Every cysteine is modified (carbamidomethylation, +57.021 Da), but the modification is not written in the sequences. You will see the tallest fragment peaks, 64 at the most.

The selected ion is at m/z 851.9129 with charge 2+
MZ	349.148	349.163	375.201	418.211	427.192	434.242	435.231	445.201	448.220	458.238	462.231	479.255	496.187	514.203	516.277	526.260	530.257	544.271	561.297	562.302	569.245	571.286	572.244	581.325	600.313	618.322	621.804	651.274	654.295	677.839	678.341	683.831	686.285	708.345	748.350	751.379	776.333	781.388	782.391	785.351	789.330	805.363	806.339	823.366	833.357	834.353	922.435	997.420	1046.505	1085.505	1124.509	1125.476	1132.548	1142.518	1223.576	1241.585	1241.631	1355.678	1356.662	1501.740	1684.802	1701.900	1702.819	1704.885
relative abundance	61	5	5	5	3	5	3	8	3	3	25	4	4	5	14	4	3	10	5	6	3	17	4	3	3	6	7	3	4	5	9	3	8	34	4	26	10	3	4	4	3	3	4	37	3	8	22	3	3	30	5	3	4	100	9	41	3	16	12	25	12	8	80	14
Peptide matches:
* SNFLVGYVDHNFYK 0.99
Formula: C81H111N19O22
Theoretical neutral mass: 1701.8151 Da
Explained intensity: 73%
Bond coverage: 9 of 13
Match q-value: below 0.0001
Protein match: Apolipoprotein M (LOC116050960, A0A8D0AEG5)
Matched peaks: 349.15 [b3] | 375.20 [internal-NFL] | 445.20 [b4-NH3] | 462.23 [b4] | 514.20 [internal-DHNF] | 544.27 [b5-NH3] | 561.30 [b5] | 571.29 [y4] | 600.31 [b6-H2O] | 618.32 [b6] | 677.84 [y11²⁺] | 708.35 [y5] | 751.38 [y12²⁺] | 781.39 [b7] | 805.36 [y6-H2O] | 806.34 [y6-NH3] | 823.37 [y6] | 922.44 [y7] | 1085.51 [y8] | 1124.51 [y9-H2O] | 1125.48 [y9-NH3] | 1132.55 [b10] | 1142.52 [y9] | 1223.58 [y10-H2O] | 1241.59 [y10] | 1501.74 [y12] | 1702.82 [parent]

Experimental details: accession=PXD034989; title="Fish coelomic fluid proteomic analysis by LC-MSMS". Proteins were subjected to digestion with trypsin. The data come from timsTOF Pro.